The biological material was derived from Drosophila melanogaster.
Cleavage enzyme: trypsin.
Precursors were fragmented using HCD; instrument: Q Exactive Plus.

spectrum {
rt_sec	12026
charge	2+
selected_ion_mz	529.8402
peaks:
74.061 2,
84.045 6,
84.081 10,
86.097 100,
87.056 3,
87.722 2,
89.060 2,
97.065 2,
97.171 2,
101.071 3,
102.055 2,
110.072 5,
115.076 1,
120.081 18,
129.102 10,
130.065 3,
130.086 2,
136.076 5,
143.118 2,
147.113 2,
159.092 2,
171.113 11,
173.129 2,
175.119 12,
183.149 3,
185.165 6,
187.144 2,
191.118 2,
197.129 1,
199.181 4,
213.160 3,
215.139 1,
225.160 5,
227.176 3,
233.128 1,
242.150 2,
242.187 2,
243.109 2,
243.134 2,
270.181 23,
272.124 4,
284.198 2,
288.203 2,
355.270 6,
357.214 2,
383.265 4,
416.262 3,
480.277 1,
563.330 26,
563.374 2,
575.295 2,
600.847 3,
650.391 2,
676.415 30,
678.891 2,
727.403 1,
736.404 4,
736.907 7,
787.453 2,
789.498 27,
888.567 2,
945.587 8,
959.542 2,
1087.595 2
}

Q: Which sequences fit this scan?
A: LGVLLFQIR
Confidence: 99%

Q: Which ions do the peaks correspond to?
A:
175.119,y1
288.203,y2
416.262,y3
563.330,y4
676.415,y5
789.498,y6
888.567,y7
945.587,y8
171.113,b2
270.181,b3
383.265,b4
143.118,a2
242.187,a3
355.270,a4
185.165,internal-VL-CO
199.181,internal-LL-CO
213.160,internal-VL
227.176,internal-LL
242.150,internal-QI
84.045,Q-NH3 immonium
86.097,L/I immonium
101.071,Q immonium
120.081,F immonium

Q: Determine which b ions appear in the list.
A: b2, b3 and b4.

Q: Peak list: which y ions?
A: y1, y2, y3, y4, y5, y6, y7 and y8.

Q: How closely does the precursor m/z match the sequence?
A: The error is +1.0 ppm, given a calculated m/z of 529.8397.